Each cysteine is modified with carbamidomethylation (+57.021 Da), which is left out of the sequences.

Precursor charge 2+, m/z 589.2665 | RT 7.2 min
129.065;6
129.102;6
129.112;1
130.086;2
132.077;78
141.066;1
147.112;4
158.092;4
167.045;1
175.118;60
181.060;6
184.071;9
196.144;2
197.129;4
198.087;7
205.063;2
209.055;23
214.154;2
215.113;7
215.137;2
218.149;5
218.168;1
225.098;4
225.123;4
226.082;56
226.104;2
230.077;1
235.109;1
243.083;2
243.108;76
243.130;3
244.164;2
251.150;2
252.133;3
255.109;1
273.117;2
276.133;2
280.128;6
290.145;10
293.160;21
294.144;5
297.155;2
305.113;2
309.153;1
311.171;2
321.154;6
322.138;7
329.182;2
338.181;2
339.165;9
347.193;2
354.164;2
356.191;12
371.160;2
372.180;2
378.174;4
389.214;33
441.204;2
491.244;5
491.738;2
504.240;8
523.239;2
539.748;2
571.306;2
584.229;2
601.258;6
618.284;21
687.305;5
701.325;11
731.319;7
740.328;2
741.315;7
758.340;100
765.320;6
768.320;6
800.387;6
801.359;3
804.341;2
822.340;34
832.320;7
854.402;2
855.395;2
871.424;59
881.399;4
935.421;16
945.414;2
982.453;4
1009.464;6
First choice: NQLGM(+15.99)NDVDR (firm, 99%)
Formula: C45H76N16O19S
Calculated monoisotopic mass: 1176.5193 Da
Error: -0.8 ppm
Bonds covered: 8 of 9
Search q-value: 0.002
Observed mass: 1176.518 Da
Specificity: one end was not made by the enzyme
Interpreted peaks:
imm. R 129.112
y1-NH3 158.092
y1 175.118
internal-GM(+15.99) 205.063
a2 215.113
b2-H2O 225.098
b2-NH3 226.082
internal-ND 230.077
b2 243.108
y2-NH3 273.117
y2 290.145
b3-H2O 338.181
b3-NH3 339.165
b3 356.191
y3 389.214
y4 504.240
y9-H2O++ 523.239
y5-NH3 601.258
y5 618.284
y6-CH4SO 701.325
y7-CH4SO 758.340
y6 765.320
y7 822.340
y8-CH4SO 871.424
y8 935.421

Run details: Enzyme: trypsin. Fragmentation: HCD; instrument: Q Exactive HF.